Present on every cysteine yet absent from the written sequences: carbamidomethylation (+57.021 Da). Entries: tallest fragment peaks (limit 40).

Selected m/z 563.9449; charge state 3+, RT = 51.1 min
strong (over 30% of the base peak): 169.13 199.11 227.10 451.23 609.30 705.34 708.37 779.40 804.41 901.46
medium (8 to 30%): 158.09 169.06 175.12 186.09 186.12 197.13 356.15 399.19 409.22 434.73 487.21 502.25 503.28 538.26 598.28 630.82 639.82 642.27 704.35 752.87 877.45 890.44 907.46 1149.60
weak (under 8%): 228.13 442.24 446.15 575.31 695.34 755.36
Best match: ANPEEGGKQAVAEAYR, probability 0.99
Calculated monoisotopic mass: 1688.8118 Da; Error: +0.6 ppm; Explained intensity: 54%; Bonds covered: 11 of 15; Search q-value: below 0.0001; Source protein: Phosphoribosylformylglycinamidine synthase subunit PurL (purL, Q5LS98); Protein positions: 459-474; Residues whose order the peaks leave open: A1-N2, G6-K8, A14-Y15
What each peak is:
- y1, 175.12
- y3, 409.22
- y4, 538.26
- y5, 609.30
- y6, 708.37
- y7, 779.40
- y8, 907.46
- y11, 1149.60
- y11^2, 575.31
- y12^2, 639.82
- y13^2, 704.35
- y14^2, 752.87
- y14^3, 502.25
- b2, 186.09
- y8-NH3, 890.44
- y12-H2O^2, 630.82
- y13-H2O^2, 695.34
- b2-NH3, 169.06
- a2, 158.09
- GK internal, 186.12
- PE-CO internal, 199.11
- PE internal, 227.10
- PEE internal, 356.15
- PEEGGK internal, 598.28
Probably co-isolated: AGVPVSDDQIK, charge 2, m/z 564.80; its peaks: b3 228.13, y4 503.28, y6 705.34, y7 804.41, y8 901.46

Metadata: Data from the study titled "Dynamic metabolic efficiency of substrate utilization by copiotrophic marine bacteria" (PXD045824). Species in the dataset: Alteromonas macleodii and Ruegeria pomeroyi DSS-3. Experimental condition: strain: DSS-3; material: cells; medium: glucose + acetate. The protease here was trypsin. Measured on Orbitrap Fusion.